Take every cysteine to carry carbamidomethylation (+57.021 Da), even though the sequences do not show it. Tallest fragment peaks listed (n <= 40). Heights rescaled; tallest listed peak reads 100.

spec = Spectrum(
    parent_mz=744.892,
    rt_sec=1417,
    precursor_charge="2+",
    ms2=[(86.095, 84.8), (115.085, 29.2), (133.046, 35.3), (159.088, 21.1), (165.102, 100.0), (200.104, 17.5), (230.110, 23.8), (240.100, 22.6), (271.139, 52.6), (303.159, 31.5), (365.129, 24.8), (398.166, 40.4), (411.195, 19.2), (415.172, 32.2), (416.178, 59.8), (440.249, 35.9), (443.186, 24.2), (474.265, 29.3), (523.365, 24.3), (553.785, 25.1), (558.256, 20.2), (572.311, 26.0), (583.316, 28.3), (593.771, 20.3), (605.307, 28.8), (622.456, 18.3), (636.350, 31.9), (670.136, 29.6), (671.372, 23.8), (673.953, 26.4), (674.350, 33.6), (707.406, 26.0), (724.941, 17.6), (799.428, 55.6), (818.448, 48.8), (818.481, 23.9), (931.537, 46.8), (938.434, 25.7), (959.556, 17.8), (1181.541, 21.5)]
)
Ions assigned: imm(L/I) 86.095; a(1) 115.085; b(2) 200.104; b(3) 271.139; b(5)-H2O 411.195; b(6) 558.256; y(5) 572.311; y(12)-H2O++ 636.350; y(6) 671.372; y(7) 818.448; y(8) 931.537
Potential peptides: {"(carb)-VGATGEIFVVNSPR": 0.40}
Observed mass: 1487.769 Da

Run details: The protease here was trypsin. Fragmented by CID.